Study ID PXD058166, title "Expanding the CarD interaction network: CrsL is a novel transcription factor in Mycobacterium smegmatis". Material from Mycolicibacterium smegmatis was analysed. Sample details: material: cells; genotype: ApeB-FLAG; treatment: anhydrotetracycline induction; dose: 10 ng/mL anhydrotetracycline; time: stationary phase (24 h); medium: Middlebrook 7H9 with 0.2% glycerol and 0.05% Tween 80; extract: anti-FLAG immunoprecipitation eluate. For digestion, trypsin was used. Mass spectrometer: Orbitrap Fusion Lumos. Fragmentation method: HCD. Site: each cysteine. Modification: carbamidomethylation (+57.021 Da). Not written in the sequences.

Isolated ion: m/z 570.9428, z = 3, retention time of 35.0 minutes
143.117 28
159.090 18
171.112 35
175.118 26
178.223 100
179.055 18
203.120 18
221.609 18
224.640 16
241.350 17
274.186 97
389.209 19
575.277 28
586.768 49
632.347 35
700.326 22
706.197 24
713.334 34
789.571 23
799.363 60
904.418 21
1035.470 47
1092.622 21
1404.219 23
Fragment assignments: 175.118 y1 +R | 274.186 y2 +V | 389.209 y3 +D | 575.277 y5 +GE | 1035.470 y9 | 586.768 y10 2+ +H | 713.334 y13 2+ +GPV | 799.363 y15 2+ +GD | 171.112 b2 +LG | 143.117 a2
Possible identities: {"LGDGPVHMDTLGEDVR": 0.99}
Mods: none; Calculated monoisotopic mass: 1709.8043 Da; Error: +1.3 ppm; Intensity explained: 53%; Bonds covered: 9 of 15; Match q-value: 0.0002; Source protein: NAD(P)H nitroreductase acg (MSMEI_5108, I7G751); Location: 144-159; Species: Mycolicibacterium smegmatis; Neutral mass: 1709.807 Da